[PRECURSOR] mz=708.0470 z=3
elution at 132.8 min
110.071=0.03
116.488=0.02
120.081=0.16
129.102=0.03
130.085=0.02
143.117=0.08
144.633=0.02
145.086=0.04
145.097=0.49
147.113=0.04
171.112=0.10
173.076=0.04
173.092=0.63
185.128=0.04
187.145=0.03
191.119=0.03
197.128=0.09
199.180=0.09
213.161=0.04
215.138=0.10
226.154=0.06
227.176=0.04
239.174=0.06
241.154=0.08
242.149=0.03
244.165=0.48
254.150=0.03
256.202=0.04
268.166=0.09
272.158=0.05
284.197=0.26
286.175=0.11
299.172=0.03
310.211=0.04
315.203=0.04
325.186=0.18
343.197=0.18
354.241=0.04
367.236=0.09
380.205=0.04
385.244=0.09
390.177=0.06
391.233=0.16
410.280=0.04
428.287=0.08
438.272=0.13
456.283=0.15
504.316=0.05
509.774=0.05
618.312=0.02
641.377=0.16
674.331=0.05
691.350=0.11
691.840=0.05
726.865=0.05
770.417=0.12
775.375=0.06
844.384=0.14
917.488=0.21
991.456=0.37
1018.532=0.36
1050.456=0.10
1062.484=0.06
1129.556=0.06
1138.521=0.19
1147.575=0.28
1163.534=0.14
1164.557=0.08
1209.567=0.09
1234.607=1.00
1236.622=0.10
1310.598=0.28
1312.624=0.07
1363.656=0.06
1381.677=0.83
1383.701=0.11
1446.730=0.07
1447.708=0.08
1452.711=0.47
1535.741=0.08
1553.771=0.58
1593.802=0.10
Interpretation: TAIGLITAFSETFEHLFPK (confidence 99%)
PTMs: none
Mass error: +2.1 ppm
Matched intensity: 73%
Backbone bonds with an ion: 17 of 18
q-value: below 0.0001
Interpreted peaks: 147.113: y1 | 244.165: y2 | 391.233: y3 | 504.316: y4 | 641.377: y5 | 770.417: y6 | 917.488: y7 | 1018.532: y8 | 509.774: y8(2+) | 1147.575: y9 | 1234.607: y10 | 1381.677: y11 | 1452.711: y12 | 726.865: y12(2+) | 1553.771: y13 | 173.092: b2 | 286.175: b3 | 343.197: b4 | 456.283: b5 | 129.102: y1-18 | 130.085: y1-17 | 226.154: y2-18 | 1129.556: y9-18 | 1363.656: y11-18 | 1535.741: y13-18 | 268.166: b3-18 | 325.186: b4-18 | 438.272: b5-18 | 145.097: a2 | 315.203: a4 | 428.287: a5 | 143.117: int(IG-28) | 171.112: int(IG) | 185.128: int(AI) | 187.145: int(IT-28) | 197.128: int(IT-18) | 199.180: int(LI-28) | 215.138: int(IT) | 227.176: int(LI) | 242.149: int(AIG) | 284.197: int(IGL) | 385.244: int(GLIT) | 110.071: imm(H) | 120.081: imm(F)

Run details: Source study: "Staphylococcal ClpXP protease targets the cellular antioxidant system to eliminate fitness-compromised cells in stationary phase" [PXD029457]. Material from Staphylococcus aureus was analysed. Digestion of the proteins employed trypsin. Acquired on Orbitrap Fusion Lumos.